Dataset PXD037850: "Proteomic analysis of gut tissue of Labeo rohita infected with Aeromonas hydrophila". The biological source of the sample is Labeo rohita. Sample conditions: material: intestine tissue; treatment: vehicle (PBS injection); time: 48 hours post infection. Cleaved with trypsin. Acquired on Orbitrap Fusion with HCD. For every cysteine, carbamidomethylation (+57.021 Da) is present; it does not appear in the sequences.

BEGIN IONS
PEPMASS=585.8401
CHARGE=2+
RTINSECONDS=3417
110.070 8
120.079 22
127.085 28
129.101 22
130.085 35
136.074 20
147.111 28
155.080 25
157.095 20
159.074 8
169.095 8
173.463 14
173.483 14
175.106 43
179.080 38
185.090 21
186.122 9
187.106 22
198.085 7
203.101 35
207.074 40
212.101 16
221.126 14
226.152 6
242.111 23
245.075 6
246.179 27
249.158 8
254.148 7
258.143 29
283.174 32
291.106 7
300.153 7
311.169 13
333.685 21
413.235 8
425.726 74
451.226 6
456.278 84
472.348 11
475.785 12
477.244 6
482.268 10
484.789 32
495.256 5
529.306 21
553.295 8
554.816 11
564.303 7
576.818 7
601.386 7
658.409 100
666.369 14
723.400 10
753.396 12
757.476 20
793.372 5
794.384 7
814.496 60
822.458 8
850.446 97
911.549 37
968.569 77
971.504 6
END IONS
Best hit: TTGPGVGELIVK
Est. probability: 99%
Calculated mass: 1169.6656 Da; Bond coverage: 9 of 11
Labelled peaks: y6 = 658.409; y9(2+) = 456.278; y10 = 968.569; y8 = 814.496; a2 = 175.106; y9 = 911.549; b2 = 203.101; y1-NH3 = 130.085; y10(2+) = 484.789; internal-GP-CO = 127.085; y1 = 147.111; y2 = 246.179; internal-GP = 155.080; b3-H2O = 242.111; y1-H2O = 129.101; b2-H2O = 185.090; internal-GV = 157.095; y7 = 757.476; internal-GPG = 212.101; internal-GPGV = 311.169; y10-H2O(2+) = 475.785; y4 = 472.348; internal-GELI = 413.235; internal-TG = 159.074; internal-PGVGEL = 553.295; internal-GEL = 300.153; y5 = 601.386; internal-PGV = 254.148; b6-H2O = 495.256